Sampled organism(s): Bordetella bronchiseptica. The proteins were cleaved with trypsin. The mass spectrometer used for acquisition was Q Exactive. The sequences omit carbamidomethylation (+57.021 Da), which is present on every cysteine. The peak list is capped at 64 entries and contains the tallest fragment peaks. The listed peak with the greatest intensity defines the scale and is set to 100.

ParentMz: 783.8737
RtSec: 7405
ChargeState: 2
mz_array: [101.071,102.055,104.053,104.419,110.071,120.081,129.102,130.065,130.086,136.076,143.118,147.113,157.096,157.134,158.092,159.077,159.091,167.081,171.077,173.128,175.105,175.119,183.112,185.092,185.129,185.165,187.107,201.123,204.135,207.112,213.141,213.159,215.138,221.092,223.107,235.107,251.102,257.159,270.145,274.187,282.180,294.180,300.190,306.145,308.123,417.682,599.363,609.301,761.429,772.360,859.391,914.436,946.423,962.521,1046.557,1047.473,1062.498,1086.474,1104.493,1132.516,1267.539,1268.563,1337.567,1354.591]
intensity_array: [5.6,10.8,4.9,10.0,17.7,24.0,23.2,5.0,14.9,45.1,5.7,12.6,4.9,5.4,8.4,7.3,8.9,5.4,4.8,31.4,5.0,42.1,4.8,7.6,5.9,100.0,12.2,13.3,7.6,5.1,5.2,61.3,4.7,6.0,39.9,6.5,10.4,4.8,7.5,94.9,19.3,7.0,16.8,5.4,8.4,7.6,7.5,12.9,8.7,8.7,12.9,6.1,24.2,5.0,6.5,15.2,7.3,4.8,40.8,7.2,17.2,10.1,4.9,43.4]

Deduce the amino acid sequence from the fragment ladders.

The precursor ion (m/z 783.8737, charge 2+) has a neutral mass of 1565.733 Da.

y series, C-terminal end first, starting from the mass of water plus a proton (19.018):
y1 175.119: +156.101 = R
y2 274.187: +99.068 = V
y ion 609.301: +335.114 = a stretch that the mass alone does not identify
y ion 772.360: +163.059 = Y
y ion 859.391: +87.031 = S
y ion 946.423: +87.032 = S
y ion 1047.473: +101.050 = T
y ion 1104.493: +57.020 = G
y ion 1354.591: +250.098 = a gap that could be S + Y
MH+ - last y ion: 212.15 = a gap that could be L/I + V

b ions in order from the N-terminus, measured from a proton (1.007):
b2 213.159: +212.152 = a gap that could be L/I + V
b3 300.190: +87.031 = S

Across the two ladders, b 300.190 to the complement of y 1104.493: 163.06 = Y

Result: (212.152 Da)SYGTSSY(335.114 Da)VR, incomplete where a mass is shown.

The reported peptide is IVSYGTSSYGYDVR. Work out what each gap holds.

212.152: IV, 212.152 by calculation
335.114: GYD, 335.112 by calculation
Its calculated mass is 1565.736 Da, and the precursor gives 1565.733.

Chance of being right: 99%
Fragment assignments: y1 at 175.119, y2 at 274.187, y5 at 609.301, y6 at 772.360, y7 at 859.391, y8 at 946.423, y9 at 1047.473, y10 at 1104.493, y12 at 1354.591, b2 at 213.159, b3 at 300.190, y1-NH3 at 158.092, y2-NH3 at 257.159, y10-H2O at 1086.474, y12-NH3 at 1337.567, b3-H2O at 282.180, a2 at 185.165, int. GT at 159.077, int. VS at 187.107, int. YG at 221.092, int. SY-CO at 223.107, int. SY at 251.102, int. SYG at 308.123, imm. Y at 136.076